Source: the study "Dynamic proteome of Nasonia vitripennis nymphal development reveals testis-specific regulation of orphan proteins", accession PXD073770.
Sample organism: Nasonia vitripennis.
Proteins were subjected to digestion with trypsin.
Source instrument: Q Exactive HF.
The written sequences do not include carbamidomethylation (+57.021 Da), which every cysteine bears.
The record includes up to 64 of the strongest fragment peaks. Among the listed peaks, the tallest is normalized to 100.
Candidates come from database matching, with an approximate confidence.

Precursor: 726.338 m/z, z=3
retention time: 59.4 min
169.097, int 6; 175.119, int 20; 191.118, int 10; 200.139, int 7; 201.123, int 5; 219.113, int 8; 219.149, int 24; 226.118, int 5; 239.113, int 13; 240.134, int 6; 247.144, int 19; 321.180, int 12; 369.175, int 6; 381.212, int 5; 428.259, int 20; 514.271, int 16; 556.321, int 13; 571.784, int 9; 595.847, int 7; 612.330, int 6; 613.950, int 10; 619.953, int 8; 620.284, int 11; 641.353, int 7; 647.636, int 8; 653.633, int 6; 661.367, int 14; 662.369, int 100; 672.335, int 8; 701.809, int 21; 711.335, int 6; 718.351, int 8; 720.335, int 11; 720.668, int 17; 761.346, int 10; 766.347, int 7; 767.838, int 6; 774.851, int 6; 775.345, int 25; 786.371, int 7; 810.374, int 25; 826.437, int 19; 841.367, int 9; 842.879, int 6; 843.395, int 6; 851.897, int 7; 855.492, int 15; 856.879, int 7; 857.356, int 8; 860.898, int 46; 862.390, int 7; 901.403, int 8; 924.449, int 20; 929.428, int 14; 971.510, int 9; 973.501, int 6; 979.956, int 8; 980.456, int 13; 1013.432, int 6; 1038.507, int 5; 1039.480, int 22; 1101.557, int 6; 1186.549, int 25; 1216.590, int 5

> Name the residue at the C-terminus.
That is arginine (R).

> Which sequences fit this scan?
AFTHTAQYDDAISDYFRR
Certainty: 0.99

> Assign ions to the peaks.
175.119: y1 | 191.118: a2 | 219.113: b2 | 321.180: y4++ | 514.271: y8++ | 571.784: y9++ | 619.953: y15+++ | 620.284: y10-H2O++ | 641.353: y4 | 720.335: precursor-H2O+++ | 720.668: precursor-NH3+++ | 766.347: y12-NH3++ | 774.851: y12++ | 810.374: y13++ | 841.367: b15-H2O++ | 851.897: y14-H2O++ | 860.898: y14++ | 929.428: y15++ | 979.956: y16++ | 980.456: y16++ iso1